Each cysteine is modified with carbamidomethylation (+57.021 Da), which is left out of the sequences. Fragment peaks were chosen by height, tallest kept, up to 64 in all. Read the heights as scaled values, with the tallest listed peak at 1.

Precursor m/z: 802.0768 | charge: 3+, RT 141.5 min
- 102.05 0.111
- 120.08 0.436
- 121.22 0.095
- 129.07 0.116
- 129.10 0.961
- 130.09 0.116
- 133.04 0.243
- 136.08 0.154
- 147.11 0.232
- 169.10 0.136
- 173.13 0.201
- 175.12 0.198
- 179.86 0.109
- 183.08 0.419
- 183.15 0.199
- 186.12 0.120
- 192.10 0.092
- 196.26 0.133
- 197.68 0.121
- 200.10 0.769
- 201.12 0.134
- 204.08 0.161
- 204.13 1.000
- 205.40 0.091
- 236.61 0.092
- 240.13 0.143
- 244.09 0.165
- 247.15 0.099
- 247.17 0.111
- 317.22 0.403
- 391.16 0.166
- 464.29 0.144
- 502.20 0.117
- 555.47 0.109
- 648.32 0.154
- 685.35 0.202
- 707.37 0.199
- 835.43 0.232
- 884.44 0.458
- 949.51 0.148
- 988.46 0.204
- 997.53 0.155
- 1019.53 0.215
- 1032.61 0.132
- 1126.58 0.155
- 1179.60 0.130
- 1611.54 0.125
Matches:
- AQIEKQEGIEVCALQNEFLGK | 99%
PTMs: only the fixed ones
Formula: C104H170N28O35S
Calculated monoisotopic mass: 2403.2104 Da
Mass error: -0.8 ppm
From protein: Microtubule-actin cross-linking factor 1, isoforms 1/2/3/4/5 (MACF1, Q9UPN3)
Labelled peaks: 204.13 -> y2+, 129.10 -> y1-H2O+, 200.10 -> b2+, 884.44 -> b8+, 120.08 -> F immonium, 183.08 -> b2-NH3+, 317.22 -> y3+, 133.04 -> C(cam) immonium, 147.11 -> y1+, 835.43 -> y7+, 1019.53 -> y9+, 707.37 -> y6+, 391.16 -> int(NEF), 244.09 -> int(NE), 1126.58 -> b10+, 997.53 -> b9+, 464.29 -> y4+, 1179.60 -> y10+, 186.12 -> y2-H2O+, 130.09 -> y1-NH3+, 102.05 -> E immonium

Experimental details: Taxonomy: Homo sapiens. Conditions of this sample: strain: HUVEC (primary human umbilical vein endothelial cells); material: endothelial cells; treatment: interleukin 1-beta; extract: nuclear protein fraction; method: label-free DDA, Q Exactive. Cleaved with trypsin. Fragmentation was done with HCD.